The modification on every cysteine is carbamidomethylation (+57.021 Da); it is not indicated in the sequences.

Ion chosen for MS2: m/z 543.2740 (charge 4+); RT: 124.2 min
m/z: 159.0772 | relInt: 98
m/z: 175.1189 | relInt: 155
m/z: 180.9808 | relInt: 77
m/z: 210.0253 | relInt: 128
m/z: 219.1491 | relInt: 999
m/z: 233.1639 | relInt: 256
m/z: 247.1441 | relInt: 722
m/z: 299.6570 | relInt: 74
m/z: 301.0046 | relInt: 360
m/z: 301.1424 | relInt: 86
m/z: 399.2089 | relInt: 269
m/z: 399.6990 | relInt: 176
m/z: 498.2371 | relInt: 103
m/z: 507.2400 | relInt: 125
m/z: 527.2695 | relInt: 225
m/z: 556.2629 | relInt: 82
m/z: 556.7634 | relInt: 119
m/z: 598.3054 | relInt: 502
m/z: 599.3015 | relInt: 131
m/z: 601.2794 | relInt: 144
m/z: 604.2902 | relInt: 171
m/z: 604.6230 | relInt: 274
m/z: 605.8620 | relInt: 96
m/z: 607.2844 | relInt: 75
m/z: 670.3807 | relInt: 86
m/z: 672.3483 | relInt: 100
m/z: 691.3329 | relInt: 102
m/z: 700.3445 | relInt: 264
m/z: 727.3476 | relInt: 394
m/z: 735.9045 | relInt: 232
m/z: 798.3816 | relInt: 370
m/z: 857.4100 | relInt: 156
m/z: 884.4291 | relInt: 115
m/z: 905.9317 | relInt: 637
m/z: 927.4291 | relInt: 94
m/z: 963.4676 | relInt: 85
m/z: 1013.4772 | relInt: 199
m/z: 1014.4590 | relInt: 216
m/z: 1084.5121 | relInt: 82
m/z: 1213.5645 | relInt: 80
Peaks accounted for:
y1 +R 175.1189
y3 +SH 399.2089
y4 +Q 527.2695
y5 +A 598.3054
y5^2 299.6570
y6 +E 727.3476
y7 +A 798.3816
y7^2 399.6990
y8 +E 927.4291
y9 +S 1014.4590
y10^2 +P 556.2629
y15^2 857.4100
y16^2 +P 905.9317
y16^3 604.2902
b2 +VF 247.1441
a2 219.1491
internal-PTMRD 601.2794
internal-PTMRDV 700.3445
y16^3 13C 604.6230
Peptide call: VFIPTMRDVPSEAEAQSHR
Confidence: 0.99
Chemical formula: C93H148N28O30S
Theoretical neutral mass: 2169.0637 Da
Explained intensity: 68%
Backbone bonds with an ion: 12 of 18
Protein's organism: Staphylococcus aureus

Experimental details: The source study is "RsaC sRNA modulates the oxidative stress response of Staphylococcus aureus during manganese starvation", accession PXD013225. Sample origin: Staphylococcus aureus. Experimental condition: material: cytoplasmic proteins; method: label-free nanoLC-MS/MS. Proteins were proteolysed with trypsin.